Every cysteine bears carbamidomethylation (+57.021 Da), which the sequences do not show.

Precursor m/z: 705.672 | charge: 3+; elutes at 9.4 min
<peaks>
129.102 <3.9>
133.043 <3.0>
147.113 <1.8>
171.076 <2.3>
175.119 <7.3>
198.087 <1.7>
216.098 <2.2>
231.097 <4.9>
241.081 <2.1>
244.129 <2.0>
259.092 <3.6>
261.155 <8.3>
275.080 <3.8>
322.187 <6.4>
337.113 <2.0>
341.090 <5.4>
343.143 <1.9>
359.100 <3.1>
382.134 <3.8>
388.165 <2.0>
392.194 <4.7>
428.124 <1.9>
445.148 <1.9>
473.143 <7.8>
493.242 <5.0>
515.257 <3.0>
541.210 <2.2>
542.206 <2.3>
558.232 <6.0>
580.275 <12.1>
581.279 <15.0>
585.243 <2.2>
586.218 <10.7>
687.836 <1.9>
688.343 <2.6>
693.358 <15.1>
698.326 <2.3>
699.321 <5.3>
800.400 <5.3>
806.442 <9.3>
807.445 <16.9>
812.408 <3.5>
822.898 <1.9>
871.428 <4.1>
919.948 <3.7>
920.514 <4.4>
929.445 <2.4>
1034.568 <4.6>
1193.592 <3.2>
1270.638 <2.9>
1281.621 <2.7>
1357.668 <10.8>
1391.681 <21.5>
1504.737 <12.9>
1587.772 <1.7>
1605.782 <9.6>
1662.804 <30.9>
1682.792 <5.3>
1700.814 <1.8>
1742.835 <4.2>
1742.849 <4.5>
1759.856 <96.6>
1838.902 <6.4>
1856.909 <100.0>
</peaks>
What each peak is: 175.119 = y1 +R; 515.257 = y4 +PQD; 800.400 = y6 +ER; 929.445 = y7 +E; 1270.638 = y10 +VIE; 1357.668 = y11 +S; 1504.737 = y12 +F; 1605.782 = y13 +T; 1662.804 = y14 +G; 1759.856 = y15 +P; 1856.909 = y16 +P; 259.092 = b2 +EE; 392.194 = y6-NH3 2+; 1587.772 = y13-H2O; 822.898 = y14-H2O 2+; 1742.835 = y15-NH3; 871.428 = y15-H2O 2+; 1838.902 = y16-H2O; 919.948 = y16-H2O 2+; 241.081 = b2-H2O; 231.097 = a2
Peptide: EEPPGTFSVIEEERPQDR [secure]
Mods: none; Calculated monoisotopic mass: 2113.9916 Da; Matched intensity: 59%; Bond coverage: 11 of 17; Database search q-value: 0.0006; Residues whose order the peaks leave open: V9-E11, E13-R14, P15-D17

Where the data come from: The peptides come from proteins digested with trypsin. Instrument | Orbitrap Fusion Lumos.